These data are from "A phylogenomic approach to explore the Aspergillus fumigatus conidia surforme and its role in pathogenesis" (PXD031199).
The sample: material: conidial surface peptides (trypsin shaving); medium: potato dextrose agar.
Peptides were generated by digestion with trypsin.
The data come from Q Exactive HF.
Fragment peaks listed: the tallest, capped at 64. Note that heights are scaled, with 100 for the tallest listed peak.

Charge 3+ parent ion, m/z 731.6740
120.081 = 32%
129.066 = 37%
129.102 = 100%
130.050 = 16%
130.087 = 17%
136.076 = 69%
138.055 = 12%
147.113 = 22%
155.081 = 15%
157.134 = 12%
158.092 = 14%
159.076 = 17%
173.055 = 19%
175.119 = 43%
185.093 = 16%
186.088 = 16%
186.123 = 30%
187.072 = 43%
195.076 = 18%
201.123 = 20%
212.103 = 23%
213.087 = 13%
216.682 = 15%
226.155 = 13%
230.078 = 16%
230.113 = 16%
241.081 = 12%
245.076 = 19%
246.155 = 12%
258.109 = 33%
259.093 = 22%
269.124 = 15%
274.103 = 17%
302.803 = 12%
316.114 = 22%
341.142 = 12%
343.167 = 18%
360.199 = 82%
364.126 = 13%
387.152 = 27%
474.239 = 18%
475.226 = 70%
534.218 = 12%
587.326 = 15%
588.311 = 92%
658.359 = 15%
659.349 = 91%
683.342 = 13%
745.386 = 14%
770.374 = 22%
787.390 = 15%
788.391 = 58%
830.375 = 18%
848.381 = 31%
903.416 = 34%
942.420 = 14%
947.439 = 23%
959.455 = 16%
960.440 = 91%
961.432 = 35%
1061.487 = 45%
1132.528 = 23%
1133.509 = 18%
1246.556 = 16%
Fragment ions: 175.12 (y1 +R) | 246.16 (y2 +A) | 360.20 (y3 +N) | 475.23 (y4 +N[Deamidated]) | 588.31 (y5 +I) | 659.35 (y6 +A) | 788.39 (y7 +E) | 903.42 (y8 +D) | 960.44 (y9 +G) | 1246.56 (y12 +NAT) | 129.07 (b2 +AG) | 258.11 (b3 +E) | 387.15 (b4 +E) | 534.22 (b5 +F) | 848.38 (b8 +GKE) | 947.44 (b9 +V) | 1061.49 (b10 +N) | 1132.53 (b11 +A) | 158.09 (y1-NH3) | 770.37 (y7-H2O) | 942.42 (y9-H2O) | 959.46 (y18-H2O(2+)) | 830.38 (b8-H2O) | 230.11 (a3) | 159.08 (TG internal) | 173.06 (GD internal) | 186.09 (NA internal) | 186.12 (GK internal) | 187.07 (GE internal) | 230.08 (N[Deamidated]N internal) | 241.08 (EE-H2O internal) | 245.08 (DE internal) | 259.09 (EE internal) | 274.10 (TGD internal) | 316.11 (GEE internal) | 120.08 (F immonium)
Interpretation: AGEEFGKEVNATGDEAIN[Deamidated]NAR (95%)
Chemical formula: C90H141N27O37
Mass error: +0.9 ppm
Intensity explained: 67%
Residues the ladder does not order: A1-G2, G6-E8